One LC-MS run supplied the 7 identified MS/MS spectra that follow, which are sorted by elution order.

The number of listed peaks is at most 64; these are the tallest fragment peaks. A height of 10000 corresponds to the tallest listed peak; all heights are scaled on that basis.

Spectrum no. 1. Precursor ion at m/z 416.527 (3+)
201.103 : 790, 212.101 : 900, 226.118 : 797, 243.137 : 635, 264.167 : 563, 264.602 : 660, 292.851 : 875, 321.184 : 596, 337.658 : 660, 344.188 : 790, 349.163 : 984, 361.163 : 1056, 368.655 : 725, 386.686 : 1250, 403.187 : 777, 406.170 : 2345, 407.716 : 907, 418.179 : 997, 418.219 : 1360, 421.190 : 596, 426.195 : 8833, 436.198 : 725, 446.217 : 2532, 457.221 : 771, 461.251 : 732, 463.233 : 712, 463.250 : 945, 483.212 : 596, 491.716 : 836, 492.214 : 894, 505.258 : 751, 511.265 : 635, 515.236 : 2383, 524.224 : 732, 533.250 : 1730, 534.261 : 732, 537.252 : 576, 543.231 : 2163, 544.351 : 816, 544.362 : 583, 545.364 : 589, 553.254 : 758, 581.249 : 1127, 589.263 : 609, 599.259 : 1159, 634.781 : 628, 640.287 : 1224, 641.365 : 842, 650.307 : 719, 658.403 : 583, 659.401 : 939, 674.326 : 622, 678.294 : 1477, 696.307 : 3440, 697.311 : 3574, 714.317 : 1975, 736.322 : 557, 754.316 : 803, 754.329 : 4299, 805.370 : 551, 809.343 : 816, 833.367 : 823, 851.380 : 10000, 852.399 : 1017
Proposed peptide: APPMPGGPHSYH
P(correct): 99%
Assignments:
201.103 : 790 = none, 212.101 : 900 = internal-PGG, 226.118 : 797 = none, 243.137 : 635 = none, 264.167 : 563 = none, 264.602 : 660 = none, 292.851 : 875 = none, 321.184 : 596 = none, 337.658 : 660 = none, 344.188 : 790 = none, 349.163 : 984 = internal-GGPH, 361.163 : 1056 = none, 368.655 : 725 = none, 386.686 : 1250 = none, 403.187 : 777 = none, 406.170 : 2345 = y3, 407.716 : 907 = none, 418.179 : 997 = none, 418.219 : 1360 = none, 421.190 : 596 = none, 426.195 : 8833 = y8++, 436.198 : 725 = none, 446.217 : 2532 = internal-PGGPH, 457.221 : 771 = none, 461.251 : 732 = none, 463.233 : 712 = none, 463.250 : 945 = none, 483.212 : 596 = none, 491.716 : 836 = y9++, 492.214 : 894 = y9++ M+1, 505.258 : 751 = none, 511.265 : 635 = none, 515.236 : 2383 = none, 524.224 : 732 = none, 533.250 : 1730 = b6-H2O, 534.261 : 732 = none, 537.252 : 576 = internal-PPMPGG, 543.231 : 2163 = y4, 544.351 : 816 = none, 544.362 : 583 = none, 545.364 : 589 = none, 553.254 : 758 = none, 581.249 : 1127 = none, 589.263 : 609 = none, 599.259 : 1159 = none, 634.781 : 628 = none, 640.287 : 1224 = y5, 641.365 : 842 = none, 650.307 : 719 = none, 658.403 : 583 = none, 659.401 : 939 = none, 674.326 : 622 = none, 678.294 : 1477 = none, 696.307 : 3440 = none, 697.311 : 3574 = y6, 714.317 : 1975 = none, 736.322 : 557 = y7-H2O, 754.316 : 803 = none, 754.329 : 4299 = y7, 805.370 : 551 = none, 809.343 : 816 = none, 833.367 : 823 = y8-H2O, 851.380 : 10000 = y8, 852.399 : 1017 = none

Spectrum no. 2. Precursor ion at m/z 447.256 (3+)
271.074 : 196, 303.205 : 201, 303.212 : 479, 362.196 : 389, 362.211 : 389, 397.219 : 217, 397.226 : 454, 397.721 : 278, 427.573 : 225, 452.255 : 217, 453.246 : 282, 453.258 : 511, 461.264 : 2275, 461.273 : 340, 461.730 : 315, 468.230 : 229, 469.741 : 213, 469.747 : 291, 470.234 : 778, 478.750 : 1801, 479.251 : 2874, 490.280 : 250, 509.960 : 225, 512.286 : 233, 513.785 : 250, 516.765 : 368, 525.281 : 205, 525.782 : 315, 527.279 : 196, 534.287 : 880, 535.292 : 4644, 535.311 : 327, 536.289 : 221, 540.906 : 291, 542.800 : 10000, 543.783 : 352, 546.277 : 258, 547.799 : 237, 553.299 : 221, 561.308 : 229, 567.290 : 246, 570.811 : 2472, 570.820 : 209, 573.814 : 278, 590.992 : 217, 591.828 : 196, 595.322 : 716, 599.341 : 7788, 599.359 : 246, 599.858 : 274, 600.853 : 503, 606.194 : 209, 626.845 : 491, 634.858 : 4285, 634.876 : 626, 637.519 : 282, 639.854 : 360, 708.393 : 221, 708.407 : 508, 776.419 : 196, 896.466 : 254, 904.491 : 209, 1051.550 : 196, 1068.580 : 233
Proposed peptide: AALYGRLYERK
P(correct): 99%
Assignments:
271.074 : 196 = none, 303.205 : 201 = none, 303.212 : 479 = y2, 362.196 : 389 = none, 362.211 : 389 = none, 397.219 : 217 = none, 397.226 : 454 = none, 397.721 : 278 = none, 427.573 : 225 = none, 452.255 : 217 = y7-H2O++, 453.246 : 282 = none, 453.258 : 511 = none, 461.264 : 2275 = y7++, 461.273 : 340 = none, 461.730 : 315 = none, 468.230 : 229 = none, 469.741 : 213 = none, 469.747 : 291 = none, 470.234 : 778 = none, 478.750 : 1801 = none, 479.251 : 2874 = none, 490.280 : 250 = internal-LYGR, 509.960 : 225 = none, 512.286 : 233 = none, 513.785 : 250 = none, 516.765 : 368 = none, 525.281 : 205 = none, 525.782 : 315 = none, 527.279 : 196 = none, 534.287 : 880 = y8-NH3++, 535.292 : 4644 = none, 535.311 : 327 = none, 536.289 : 221 = none, 540.906 : 291 = none, 542.800 : 10000 = y8++, 543.783 : 352 = none, 546.277 : 258 = none, 547.799 : 237 = none, 553.299 : 221 = none, 561.308 : 229 = none, 567.290 : 246 = none, 570.811 : 2472 = none, 570.820 : 209 = none, 573.814 : 278 = none, 590.992 : 217 = none, 591.828 : 196 = none, 595.322 : 716 = y4, 599.341 : 7788 = y9++, 599.359 : 246 = none, 599.858 : 274 = none, 600.853 : 503 = none, 606.194 : 209 = none, 626.845 : 491 = none, 634.858 : 4285 = y10++, 634.876 : 626 = none, 637.519 : 282 = none, 639.854 : 360 = none, 708.393 : 221 = none, 708.407 : 508 = y5, 776.419 : 196 = none, 896.466 : 254 = none, 904.491 : 209 = y7-NH3, 1051.550 : 196 = none, 1068.580 : 233 = none

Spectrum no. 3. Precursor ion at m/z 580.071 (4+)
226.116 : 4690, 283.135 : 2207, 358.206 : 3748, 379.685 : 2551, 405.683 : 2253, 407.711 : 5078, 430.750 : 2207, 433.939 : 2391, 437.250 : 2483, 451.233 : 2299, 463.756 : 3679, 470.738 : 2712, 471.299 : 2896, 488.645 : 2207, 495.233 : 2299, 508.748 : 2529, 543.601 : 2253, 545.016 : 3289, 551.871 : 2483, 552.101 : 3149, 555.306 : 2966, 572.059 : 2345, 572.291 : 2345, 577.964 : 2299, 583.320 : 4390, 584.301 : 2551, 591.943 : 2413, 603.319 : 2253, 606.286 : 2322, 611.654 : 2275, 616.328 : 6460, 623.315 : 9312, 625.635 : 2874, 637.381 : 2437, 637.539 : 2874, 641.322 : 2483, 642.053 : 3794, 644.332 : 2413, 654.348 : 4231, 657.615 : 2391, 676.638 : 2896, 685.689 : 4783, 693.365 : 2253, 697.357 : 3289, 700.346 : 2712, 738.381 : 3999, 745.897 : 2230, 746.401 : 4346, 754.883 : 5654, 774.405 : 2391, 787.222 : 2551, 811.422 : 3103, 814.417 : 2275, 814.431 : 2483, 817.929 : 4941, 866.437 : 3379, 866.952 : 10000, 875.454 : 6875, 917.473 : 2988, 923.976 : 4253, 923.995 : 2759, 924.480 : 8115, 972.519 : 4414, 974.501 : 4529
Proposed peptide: IQKTPQIQVYSRHPPENGKP
P(correct): 90%
Assignments:
226.116 : 4690 = none, 283.135 : 2207 = none, 358.206 : 3748 = internal-QKT, 379.685 : 2551 = none, 405.683 : 2253 = none, 407.711 : 5078 = none, 430.750 : 2207 = none, 433.939 : 2391 = none, 437.250 : 2483 = none, 451.233 : 2299 = none, 463.756 : 3679 = none, 470.738 : 2712 = none, 471.299 : 2896 = b4, 488.645 : 2207 = none, 495.233 : 2299 = none, 508.748 : 2529 = none, 543.601 : 2253 = none, 545.016 : 3289 = none, 551.871 : 2483 = none, 552.101 : 3149 = none, 555.306 : 2966 = none, 572.059 : 2345 = none, 572.291 : 2345 = none, 577.964 : 2299 = none, 583.320 : 4390 = none, 584.301 : 2551 = none, 591.943 : 2413 = none, 603.319 : 2253 = none, 606.286 : 2322 = none, 611.654 : 2275 = none, 616.328 : 6460 = y16+++, 623.315 : 9312 = y6-H2O, 625.635 : 2874 = none, 637.381 : 2437 = none, 637.539 : 2874 = none, 641.322 : 2483 = y6, 642.053 : 3794 = none, 644.332 : 2413 = none, 654.348 : 4231 = none, 657.615 : 2391 = none, 676.638 : 2896 = none, 685.689 : 4783 = none, 693.365 : 2253 = none, 697.357 : 3289 = none, 700.346 : 2712 = none, 738.381 : 3999 = y7, 745.897 : 2230 = none, 746.401 : 4346 = none, 754.883 : 5654 = y13++, 774.405 : 2391 = none, 787.222 : 2551 = none, 811.422 : 3103 = y14++, 814.417 : 2275 = none, 814.431 : 2483 = none, 817.929 : 4941 = none, 866.437 : 3379 = y15-H2O++, 866.952 : 10000 = y15-NH3++, 875.454 : 6875 = y8, 917.473 : 2988 = none, 923.976 : 4253 = y16++, 923.995 : 2759 = none, 924.480 : 8115 = y16++ M+1, 972.519 : 4414 = none, 974.501 : 4529 = y17++

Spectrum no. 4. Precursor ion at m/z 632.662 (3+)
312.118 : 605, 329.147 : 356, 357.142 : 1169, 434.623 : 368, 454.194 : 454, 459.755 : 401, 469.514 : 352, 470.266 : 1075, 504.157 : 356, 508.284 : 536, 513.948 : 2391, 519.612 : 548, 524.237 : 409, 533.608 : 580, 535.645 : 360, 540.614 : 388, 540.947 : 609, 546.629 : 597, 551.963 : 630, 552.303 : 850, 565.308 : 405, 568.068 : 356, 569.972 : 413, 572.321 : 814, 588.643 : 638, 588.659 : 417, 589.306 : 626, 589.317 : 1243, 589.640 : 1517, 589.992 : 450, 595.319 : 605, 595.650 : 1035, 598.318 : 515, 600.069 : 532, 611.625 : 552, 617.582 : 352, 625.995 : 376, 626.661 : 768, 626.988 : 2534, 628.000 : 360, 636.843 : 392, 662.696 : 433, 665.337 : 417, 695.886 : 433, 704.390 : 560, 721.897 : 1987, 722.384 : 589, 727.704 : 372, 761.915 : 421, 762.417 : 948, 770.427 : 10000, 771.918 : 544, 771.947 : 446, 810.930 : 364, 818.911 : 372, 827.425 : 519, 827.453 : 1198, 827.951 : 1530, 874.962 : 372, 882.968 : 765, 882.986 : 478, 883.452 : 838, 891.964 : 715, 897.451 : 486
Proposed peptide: (+42.01)-AENPGLENHRIKSFKN
P(correct): 90%
Assignments:
312.118 : 605 = none, 329.147 : 356 = a3, 357.142 : 1169 = b3, 434.623 : 368 = none, 454.194 : 454 = b4, 459.755 : 401 = none, 469.514 : 352 = none, 470.266 : 1075 = none, 504.157 : 356 = none, 508.284 : 536 = none, 513.948 : 2391 = y13+++, 519.612 : 548 = none, 524.237 : 409 = none, 533.608 : 580 = none, 535.645 : 360 = none, 540.614 : 388 = none, 540.947 : 609 = none, 546.629 : 597 = none, 551.963 : 630 = y14+++, 552.303 : 850 = none, 565.308 : 405 = none, 568.068 : 356 = none, 569.972 : 413 = none, 572.321 : 814 = y9++, 588.643 : 638 = none, 588.659 : 417 = none, 589.306 : 626 = none, 589.317 : 1243 = none, 589.640 : 1517 = none, 589.992 : 450 = none, 595.319 : 605 = none, 595.650 : 1035 = none, 598.318 : 515 = none, 600.069 : 532 = none, 611.625 : 552 = none, 617.582 : 352 = none, 625.995 : 376 = none, 626.661 : 768 = precursor-H2O+++, 626.988 : 2534 = precursor-NH3+++, 628.000 : 360 = none, 636.843 : 392 = y10++, 662.696 : 433 = none, 665.337 : 417 = none, 695.886 : 433 = none, 704.390 : 560 = none, 721.897 : 1987 = y12++, 722.384 : 589 = none, 727.704 : 372 = none, 761.915 : 421 = y13-NH3++, 762.417 : 948 = none, 770.427 : 10000 = y13++, 771.918 : 544 = none, 771.947 : 446 = none, 810.930 : 364 = none, 818.911 : 372 = none, 827.425 : 519 = none, 827.453 : 1198 = y14++, 827.951 : 1530 = y14++ M+1, 874.962 : 372 = none, 882.968 : 765 = y15-H2O++, 882.986 : 478 = none, 883.452 : 838 = y15-NH3++, 891.964 : 715 = y15++, 897.451 : 486 = none

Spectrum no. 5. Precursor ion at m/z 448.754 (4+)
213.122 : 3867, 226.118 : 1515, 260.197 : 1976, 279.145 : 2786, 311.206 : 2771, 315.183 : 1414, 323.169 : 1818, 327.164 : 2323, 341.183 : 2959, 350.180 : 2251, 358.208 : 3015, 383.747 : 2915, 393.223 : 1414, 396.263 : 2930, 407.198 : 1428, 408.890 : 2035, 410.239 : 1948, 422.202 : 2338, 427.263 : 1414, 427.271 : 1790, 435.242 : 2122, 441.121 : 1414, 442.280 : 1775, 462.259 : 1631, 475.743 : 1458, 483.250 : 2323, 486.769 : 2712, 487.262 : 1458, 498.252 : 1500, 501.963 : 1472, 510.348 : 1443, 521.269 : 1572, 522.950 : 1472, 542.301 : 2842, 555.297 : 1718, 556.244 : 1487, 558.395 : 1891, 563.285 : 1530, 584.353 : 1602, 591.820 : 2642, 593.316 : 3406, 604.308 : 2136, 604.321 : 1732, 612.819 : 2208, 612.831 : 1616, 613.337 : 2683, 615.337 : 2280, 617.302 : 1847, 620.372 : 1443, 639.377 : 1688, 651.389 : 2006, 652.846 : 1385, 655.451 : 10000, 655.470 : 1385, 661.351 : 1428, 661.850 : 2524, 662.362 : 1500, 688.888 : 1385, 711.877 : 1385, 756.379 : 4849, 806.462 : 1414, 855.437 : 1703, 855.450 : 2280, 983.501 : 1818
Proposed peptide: IQKTPQIQVYSRHPP
P(correct): 99%
Assignments:
213.122 : 3867 = y2, 226.118 : 1515 = none, 260.197 : 1976 = none, 279.145 : 2786 = none, 311.206 : 2771 = none, 315.183 : 1414 = none, 323.169 : 1818 = none, 327.164 : 2323 = internal-TPQ, 341.183 : 2959 = none, 350.180 : 2251 = y3, 358.208 : 3015 = internal-QKT, 383.747 : 2915 = none, 393.223 : 1414 = none, 396.263 : 2930 = none, 407.198 : 1428 = none, 408.890 : 2035 = y10+++, 410.239 : 1948 = none, 422.202 : 2338 = none, 427.263 : 1414 = none, 427.271 : 1790 = none, 435.242 : 2122 = none, 441.121 : 1414 = none, 442.280 : 1775 = none, 462.259 : 1631 = none, 475.743 : 1458 = none, 483.250 : 2323 = y8-H2O++, 486.769 : 2712 = none, 487.262 : 1458 = none, 498.252 : 1500 = none, 501.963 : 1472 = none, 510.348 : 1443 = none, 521.269 : 1572 = none, 522.950 : 1472 = none, 542.301 : 2842 = none, 555.297 : 1718 = none, 556.244 : 1487 = none, 558.395 : 1891 = none, 563.285 : 1530 = none, 584.353 : 1602 = none, 591.820 : 2642 = b10-NH3++, 593.316 : 3406 = y5, 604.308 : 2136 = none, 604.321 : 1732 = y10-NH3++, 612.819 : 2208 = none, 612.831 : 1616 = y10++, 613.337 : 2683 = none, 615.337 : 2280 = none, 617.302 : 1847 = none, 620.372 : 1443 = none, 639.377 : 1688 = none, 651.389 : 2006 = none, 652.846 : 1385 = y11-NH3++, 655.451 : 10000 = none, 655.470 : 1385 = none, 661.351 : 1428 = y11++, 661.850 : 2524 = none, 662.362 : 1500 = none, 688.888 : 1385 = none, 711.877 : 1385 = y12++, 756.379 : 4849 = y6, 806.462 : 1414 = none, 855.437 : 1703 = none, 855.450 : 2280 = y7, 983.501 : 1818 = y8

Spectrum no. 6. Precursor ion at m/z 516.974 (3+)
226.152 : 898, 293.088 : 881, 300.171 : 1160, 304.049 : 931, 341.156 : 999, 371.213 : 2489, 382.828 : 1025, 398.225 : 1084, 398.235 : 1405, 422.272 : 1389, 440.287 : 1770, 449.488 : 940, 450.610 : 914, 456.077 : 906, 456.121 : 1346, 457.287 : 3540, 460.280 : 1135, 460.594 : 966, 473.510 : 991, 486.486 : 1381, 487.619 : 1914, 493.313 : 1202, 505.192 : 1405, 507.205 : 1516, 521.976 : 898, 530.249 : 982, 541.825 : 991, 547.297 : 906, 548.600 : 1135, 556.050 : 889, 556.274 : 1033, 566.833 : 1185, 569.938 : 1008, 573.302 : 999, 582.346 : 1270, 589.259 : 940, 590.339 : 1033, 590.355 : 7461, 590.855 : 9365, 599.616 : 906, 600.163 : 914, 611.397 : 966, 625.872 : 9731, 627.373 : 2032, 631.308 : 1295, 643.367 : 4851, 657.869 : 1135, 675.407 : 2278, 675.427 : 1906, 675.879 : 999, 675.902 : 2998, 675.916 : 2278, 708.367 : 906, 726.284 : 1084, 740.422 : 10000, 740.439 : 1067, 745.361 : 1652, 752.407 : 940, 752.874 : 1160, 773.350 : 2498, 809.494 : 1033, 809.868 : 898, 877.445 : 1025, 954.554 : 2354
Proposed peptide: AQVAPKTLPWGPKR
P(correct): 99%
Assignments:
226.152 : 898 = none, 293.088 : 881 = none, 300.171 : 1160 = none, 304.049 : 931 = none, 341.156 : 999 = none, 371.213 : 2489 = none, 382.828 : 1025 = none, 398.225 : 1084 = none, 398.235 : 1405 = none, 422.272 : 1389 = none, 440.287 : 1770 = internal-PKTL, 449.488 : 940 = none, 450.610 : 914 = y12+++, 456.077 : 906 = none, 456.121 : 1346 = none, 457.287 : 3540 = y4, 460.280 : 1135 = none, 460.594 : 966 = none, 473.510 : 991 = none, 486.486 : 1381 = none, 487.619 : 1914 = none, 493.313 : 1202 = none, 505.192 : 1405 = none, 507.205 : 1516 = none, 521.976 : 898 = none, 530.249 : 982 = none, 541.825 : 991 = y9++, 547.297 : 906 = none, 548.600 : 1135 = none, 556.050 : 889 = none, 556.274 : 1033 = none, 566.833 : 1185 = none, 569.938 : 1008 = none, 573.302 : 999 = none, 582.346 : 1270 = none, 589.259 : 940 = none, 590.339 : 1033 = none, 590.355 : 7461 = y10++, 590.855 : 9365 = y10++ M+1, 599.616 : 906 = none, 600.163 : 914 = none, 611.397 : 966 = none, 625.872 : 9731 = y11++, 627.373 : 2032 = none, 631.308 : 1295 = none, 643.367 : 4851 = y5, 657.869 : 1135 = none, 675.407 : 2278 = y12++, 675.427 : 1906 = none, 675.879 : 999 = none, 675.902 : 2998 = none, 675.916 : 2278 = none, 708.367 : 906 = none, 726.284 : 1084 = none, 740.422 : 10000 = y6, 740.439 : 1067 = none, 745.361 : 1652 = none, 752.407 : 940 = none, 752.874 : 1160 = none, 773.350 : 2498 = none, 809.494 : 1033 = b8, 809.868 : 898 = none, 877.445 : 1025 = none, 954.554 : 2354 = y8

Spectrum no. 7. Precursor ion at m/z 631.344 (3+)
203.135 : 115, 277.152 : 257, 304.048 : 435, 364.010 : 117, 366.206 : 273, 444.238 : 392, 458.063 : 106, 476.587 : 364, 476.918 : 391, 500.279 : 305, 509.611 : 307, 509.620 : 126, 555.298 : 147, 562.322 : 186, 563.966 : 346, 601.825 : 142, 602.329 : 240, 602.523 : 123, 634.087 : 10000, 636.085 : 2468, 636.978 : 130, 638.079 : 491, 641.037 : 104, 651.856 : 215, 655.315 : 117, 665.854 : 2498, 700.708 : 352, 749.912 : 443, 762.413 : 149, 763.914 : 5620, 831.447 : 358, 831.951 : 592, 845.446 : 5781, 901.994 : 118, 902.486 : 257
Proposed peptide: RKGNYAERVGAGAPVYLA
P(correct): 90%
Assignments:
203.135 : 115 = none, 277.152 : 257 = none, 304.048 : 435 = none, 364.010 : 117 = none, 366.206 : 273 = y3, 444.238 : 392 = none, 458.063 : 106 = none, 476.587 : 364 = none, 476.918 : 391 = none, 500.279 : 305 = none, 509.611 : 307 = none, 509.620 : 126 = none, 555.298 : 147 = none, 562.322 : 186 = y5, 563.966 : 346 = none, 601.825 : 142 = b11++, 602.329 : 240 = none, 602.523 : 123 = none, 634.087 : 10000 = none, 636.085 : 2468 = none, 636.978 : 130 = none, 638.079 : 491 = none, 641.037 : 104 = none, 651.856 : 215 = none, 655.315 : 117 = none, 665.854 : 2498 = b13++, 700.708 : 352 = none, 749.912 : 443 = none, 762.413 : 149 = none, 763.914 : 5620 = b15++, 831.447 : 358 = none, 831.951 : 592 = none, 845.446 : 5781 = b16++, 901.994 : 118 = b17++, 902.486 : 257 = none

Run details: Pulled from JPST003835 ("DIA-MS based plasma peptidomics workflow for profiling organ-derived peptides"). Source species: Mus musculus. The study builds a DIA-MS peptidomics workflow for mouse plasma, using organ-derived peptides to make empirical spectral libraries. Peptide extracts from plasma and eleven organs were acquired by DDA and DIA, used to build libraries, and then applied to plasma DIA data. Endogenous peptide extraction from mouse plasma (6 µL equivalent) and organs (400 µg equivalent); timsTOF HT LC-MS with DDA and DIA acquisition; some liver DDA runs compare precursor charge ranges 1-5 and 2-5. The sample: material: kidney; extract: endogenous peptide extract. These peptides were analyzed without prior protease digestion. What were the spectra measured on? timsTOF HT.